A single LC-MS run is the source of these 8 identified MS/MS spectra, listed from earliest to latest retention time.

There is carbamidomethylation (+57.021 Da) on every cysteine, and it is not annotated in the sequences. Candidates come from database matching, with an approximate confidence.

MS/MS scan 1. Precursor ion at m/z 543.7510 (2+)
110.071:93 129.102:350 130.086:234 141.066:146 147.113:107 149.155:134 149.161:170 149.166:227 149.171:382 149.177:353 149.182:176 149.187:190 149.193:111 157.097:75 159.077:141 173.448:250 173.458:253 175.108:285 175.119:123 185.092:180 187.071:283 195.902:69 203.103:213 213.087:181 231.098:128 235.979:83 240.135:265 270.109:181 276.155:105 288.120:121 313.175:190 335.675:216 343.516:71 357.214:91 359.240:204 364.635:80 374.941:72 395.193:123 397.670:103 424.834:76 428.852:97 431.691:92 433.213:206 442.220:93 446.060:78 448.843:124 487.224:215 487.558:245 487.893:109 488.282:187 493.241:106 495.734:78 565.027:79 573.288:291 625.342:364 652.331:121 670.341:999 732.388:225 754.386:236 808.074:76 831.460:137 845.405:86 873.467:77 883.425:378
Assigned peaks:
129.102,y1-H2O
130.086,y1-NH3
147.113,y1
159.077,a2
187.071,b2
270.109,b3-H2O
276.155,y2
288.120,b3
335.675,y6++
395.193,int. EPPA
573.288,y5
652.331,y6-H2O
670.341,y6
Candidate: GETEPPAEEK
Estimated probability: 99%
Other possibilities: none close
Theoretical neutral mass: 1085.4877 Da | Mass error: -0.2 ppm | Cleavages seen: 6 of 9 | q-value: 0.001 | Observed mass: 1085.487 Da

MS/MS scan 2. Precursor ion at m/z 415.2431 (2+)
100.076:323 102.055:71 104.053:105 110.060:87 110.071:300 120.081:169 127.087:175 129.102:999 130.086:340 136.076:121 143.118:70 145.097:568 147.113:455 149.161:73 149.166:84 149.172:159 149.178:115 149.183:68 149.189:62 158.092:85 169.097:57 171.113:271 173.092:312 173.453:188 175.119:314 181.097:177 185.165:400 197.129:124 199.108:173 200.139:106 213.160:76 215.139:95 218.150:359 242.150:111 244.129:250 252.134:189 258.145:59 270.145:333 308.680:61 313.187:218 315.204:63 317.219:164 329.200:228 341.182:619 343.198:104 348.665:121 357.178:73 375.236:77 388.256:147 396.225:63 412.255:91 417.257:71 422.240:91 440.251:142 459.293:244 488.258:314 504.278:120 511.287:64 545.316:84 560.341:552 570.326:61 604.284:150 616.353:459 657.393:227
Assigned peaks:
129.102,y1-H2O
130.086,y1-NH3
145.097,a2
147.113,y1
173.092,b2
200.139,y2-H2O
218.150,y2
242.150,a3
244.129,int. TAA
252.134,b3-H2O
270.145,b3
313.187,int. AAVA
317.219,y3
329.200,y7++
341.182,int. PTAA
343.198,int. TAAV
388.256,y4
440.251,int. PTAAV
459.293,y5
511.287,int. PTAAVA
560.341,y6
657.393,y7
Candidate: ATPTAAVAK
Estimated probability: 99%
Other possibilities: none close
Theoretical neutral mass: 828.4705 Da | Mass error: +1.4 ppm | Cleavages seen: 7 of 8 | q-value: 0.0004 | Observed mass: 828.472 Da

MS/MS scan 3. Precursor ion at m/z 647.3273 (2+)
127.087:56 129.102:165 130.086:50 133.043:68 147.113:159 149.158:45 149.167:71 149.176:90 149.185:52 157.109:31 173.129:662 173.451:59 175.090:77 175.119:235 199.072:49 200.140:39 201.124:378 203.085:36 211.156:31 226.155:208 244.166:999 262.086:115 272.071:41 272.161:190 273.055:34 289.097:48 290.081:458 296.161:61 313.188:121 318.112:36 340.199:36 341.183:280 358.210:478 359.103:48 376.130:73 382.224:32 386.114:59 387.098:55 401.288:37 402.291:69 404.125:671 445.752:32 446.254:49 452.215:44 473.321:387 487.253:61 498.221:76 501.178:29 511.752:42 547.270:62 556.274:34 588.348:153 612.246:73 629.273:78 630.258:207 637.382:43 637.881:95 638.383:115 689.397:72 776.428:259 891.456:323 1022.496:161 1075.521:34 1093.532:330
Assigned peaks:
157.109,y1-H2O
173.129,a2
175.090,int. AM-CO
175.119,y1
201.124,b2
203.085,int. AM
244.166,a3
272.161,b3
318.112,int. AMD
473.321,y4
511.752,y9++
547.270,y10++
588.348,y5
689.397,y6
776.428,y7
891.456,y8
1022.496,y9
1075.521,y10-H2O
1093.532,y10
Candidate: TVAMDSTDGLKR
Estimated probability: 99%
Other possibilities: none close
Theoretical neutral mass: 1292.6395 Da | Mass error: +0.5 ppm | Cleavages seen: 8 of 11 | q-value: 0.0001 | Observed mass: 1292.640 Da

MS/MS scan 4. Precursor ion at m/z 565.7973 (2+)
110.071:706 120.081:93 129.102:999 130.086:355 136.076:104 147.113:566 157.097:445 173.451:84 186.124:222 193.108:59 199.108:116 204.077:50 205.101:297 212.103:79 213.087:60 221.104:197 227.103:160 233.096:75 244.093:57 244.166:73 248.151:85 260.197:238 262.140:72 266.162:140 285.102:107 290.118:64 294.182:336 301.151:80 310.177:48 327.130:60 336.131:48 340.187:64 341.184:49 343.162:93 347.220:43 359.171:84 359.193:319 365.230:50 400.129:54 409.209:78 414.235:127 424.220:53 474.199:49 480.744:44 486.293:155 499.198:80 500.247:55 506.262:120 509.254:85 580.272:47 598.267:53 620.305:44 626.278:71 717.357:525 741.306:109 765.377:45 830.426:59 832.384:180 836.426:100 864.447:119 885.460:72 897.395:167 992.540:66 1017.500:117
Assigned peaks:
120.081,imm(F)
129.102,y1-H2O
130.086,y1-NH3
147.113,y1
262.140,y2
301.151,int. GKD
327.130,int. DPN
341.184,y3-H2O
359.171,int. PNF
359.193,y3
414.235,b4
474.199,int. DPNF
480.744,y8++
500.247,y9-H2O++
506.262,y4
509.254,y9++
620.305,y5
717.357,y6
832.384,y7
1017.500,y9
Candidate: IGKDPNFPDK
Estimated probability: 99%
Other possibilities: none close
Theoretical neutral mass: 1129.5768 Da | Mass error: +2.9 ppm | Cleavages seen: 9 of 9 | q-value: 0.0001 | Observed mass: 1129.580 Da
Probable co-eluting peptide: HKVENIDFK (2+, m/z 565.30): b2 266.162, y2 294.182, b3 365.230, y3 409.209, y6 765.377, b7 836.426, y7 864.447, y8 992.540

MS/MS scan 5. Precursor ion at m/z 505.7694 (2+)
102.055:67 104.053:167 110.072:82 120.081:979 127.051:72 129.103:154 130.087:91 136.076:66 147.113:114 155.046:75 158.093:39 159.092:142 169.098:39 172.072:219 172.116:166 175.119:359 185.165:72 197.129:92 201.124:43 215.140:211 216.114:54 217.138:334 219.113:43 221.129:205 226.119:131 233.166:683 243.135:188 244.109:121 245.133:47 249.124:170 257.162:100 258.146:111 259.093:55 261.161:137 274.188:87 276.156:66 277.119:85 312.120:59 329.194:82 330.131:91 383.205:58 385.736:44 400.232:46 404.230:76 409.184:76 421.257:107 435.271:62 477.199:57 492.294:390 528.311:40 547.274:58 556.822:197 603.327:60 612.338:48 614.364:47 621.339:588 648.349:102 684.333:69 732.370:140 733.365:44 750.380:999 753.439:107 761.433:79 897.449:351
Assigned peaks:
102.055,imm(E)
120.081,imm(F)
158.093,y1-NH3
175.119,y1
219.113,int. AF
233.166,a2
249.124,int. FE-CO
257.162,y2-NH3
259.093,int. EE
261.161,b2
274.188,y2
277.119,int. FE
312.120,int. EEA-H2O
330.131,int. EEA
404.230,y3-NH3
421.257,y3
477.199,int. FEEA
492.294,y4
603.327,y5-H2O
621.339,y5
732.370,y6-H2O
750.380,y6
897.449,y7
Candidate: LFEEAFVR
Estimated probability: 98%
Other possibilities: none close
Theoretical neutral mass: 1009.5233 Da | Mass error: +1.0 ppm | Cleavages seen: 7 of 7 | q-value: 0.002 | Observed mass: 1009.524 Da

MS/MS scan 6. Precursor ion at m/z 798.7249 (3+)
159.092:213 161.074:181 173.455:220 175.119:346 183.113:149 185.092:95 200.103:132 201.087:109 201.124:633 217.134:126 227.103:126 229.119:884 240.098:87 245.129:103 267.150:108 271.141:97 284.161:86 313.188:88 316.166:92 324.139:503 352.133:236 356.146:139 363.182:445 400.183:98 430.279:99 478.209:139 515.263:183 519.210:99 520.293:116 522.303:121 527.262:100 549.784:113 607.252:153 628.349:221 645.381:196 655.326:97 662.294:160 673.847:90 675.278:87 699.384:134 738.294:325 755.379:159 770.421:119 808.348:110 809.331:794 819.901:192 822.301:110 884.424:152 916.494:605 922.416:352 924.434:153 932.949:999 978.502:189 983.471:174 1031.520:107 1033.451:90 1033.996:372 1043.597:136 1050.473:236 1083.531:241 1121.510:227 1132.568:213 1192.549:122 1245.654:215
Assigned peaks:
175.119,y1
201.124,a2
229.119,b2
352.133,int. YMG
356.146,int. PEE
400.183,int. GDLN
519.210,int. PEEY
522.303,y9++
628.349,y5-NH3
645.381,y5
673.847,y12++
755.379,y13++
819.901,y14++
884.424,y15++
924.434,y16-NH3++
932.949,y16++
983.471,y17++
1033.996,y18++
1043.597,y9
1083.531,y19++
Candidate: VEVTTPEEYMGDIIGDLNSRR
Estimated probability: 99%
Other possibilities: none close
Theoretical neutral mass: 2393.1533 Da | Mass error: -0.2 ppm | Cleavages seen: 11 of 20 | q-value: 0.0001 | Observed mass: 2393.153 Da

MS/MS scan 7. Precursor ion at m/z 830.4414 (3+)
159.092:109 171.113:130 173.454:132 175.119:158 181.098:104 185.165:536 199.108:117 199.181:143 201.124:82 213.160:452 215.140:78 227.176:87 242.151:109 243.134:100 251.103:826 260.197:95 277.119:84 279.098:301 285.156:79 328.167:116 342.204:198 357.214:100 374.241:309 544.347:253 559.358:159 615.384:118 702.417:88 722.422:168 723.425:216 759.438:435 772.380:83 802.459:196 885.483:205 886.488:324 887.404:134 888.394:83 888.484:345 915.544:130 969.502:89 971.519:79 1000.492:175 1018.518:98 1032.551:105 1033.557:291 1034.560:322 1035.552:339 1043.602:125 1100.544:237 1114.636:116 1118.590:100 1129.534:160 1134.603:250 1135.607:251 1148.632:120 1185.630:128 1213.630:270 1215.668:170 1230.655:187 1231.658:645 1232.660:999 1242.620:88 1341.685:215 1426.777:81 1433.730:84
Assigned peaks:
185.165,a2
213.160,b2
242.151,int. AGI
260.197,y2
285.156,int. GIN
342.204,b3
357.214,y3-NH3
374.241,y3
544.347,y5
615.384,y6
702.417,y7
759.438,y8
888.484,y9
969.502,b9
1018.518,y10-NH3
1035.552,y10
1100.544,b10
1148.632,y11
1185.630,a11
1213.630,b11
1341.685,b12
Candidate: VLEIDGDRAMIQLFEGSAGINLK
Estimated probability: 99%
Other possibilities: none close
Theoretical neutral mass: 2488.2996 Da | Mass error: +1.1 ppm | Cleavages seen: 14 of 22 | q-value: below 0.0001 | Observed mass: 2488.302 Da

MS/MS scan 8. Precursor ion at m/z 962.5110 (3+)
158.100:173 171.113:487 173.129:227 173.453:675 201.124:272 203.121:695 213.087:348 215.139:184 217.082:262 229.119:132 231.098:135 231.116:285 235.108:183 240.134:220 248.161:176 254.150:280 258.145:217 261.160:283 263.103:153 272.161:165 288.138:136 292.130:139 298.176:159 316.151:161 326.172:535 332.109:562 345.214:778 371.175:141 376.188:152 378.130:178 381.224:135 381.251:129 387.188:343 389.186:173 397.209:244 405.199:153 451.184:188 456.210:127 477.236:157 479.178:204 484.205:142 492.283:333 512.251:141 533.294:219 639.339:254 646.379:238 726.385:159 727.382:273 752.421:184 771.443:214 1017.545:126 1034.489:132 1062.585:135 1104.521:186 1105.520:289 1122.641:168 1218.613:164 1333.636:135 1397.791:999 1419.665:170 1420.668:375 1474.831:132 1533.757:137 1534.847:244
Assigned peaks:
171.113,b2
254.150,b3-H2O
258.145,y2-H2O
272.161,b3
316.151,int. VTD
332.109,int. TDD
376.188,int. DFL
378.130,int. DDF
381.251,int. PALV
387.188,b4
405.199,y3
477.236,int. FVTE
479.178,int. TDDF
484.205,b5-H2O
533.294,y4
639.339,int. PALVEE
646.379,y5
1017.545,y8
1062.585,y18++
1397.791,y12
1534.847,y13
Candidate: AVTDDFLFVTEIHPALVEEILKEEK
Estimated probability: 90%
Other possibilities: none close
Theoretical neutral mass: 2884.5110 Da | Mass error: +0.1 ppm | Cleavages seen: 10 of 24 | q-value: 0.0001 | Observed mass: 2884.511 Da
Probable co-eluting peptide: MVGTLSDIACFSFFPTK (2+, m/z 960.97): b2 231.116, y2 248.161, b3 288.138, y3 345.214, b4 389.186, y4 492.283, y6 726.385, y9 1104.521, y12 1419.665

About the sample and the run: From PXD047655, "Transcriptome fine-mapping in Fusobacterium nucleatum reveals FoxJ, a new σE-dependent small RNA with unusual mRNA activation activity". The material is from Fusobacterium nucleatum subsp. nucleatum ATCC 23726. The study maps transcript 5' and 3' ends in Fusobacterium nucleatum and characterises FoxJ, a sigma E-dependent small RNA. Proteomics compared cells overexpressing FoxJ from a plasmid with empty-plasmid controls, by analysis of an excised SDS gel band and by label-free total proteome analysis. Sample conditions: strain: ATCC 23726; material: cells; genome: NZ_CP028109.1. The proteins had been digested by trypsin. The measurements used Orbitrap Fusion as the mass spectrometer and HCD for fragmentation.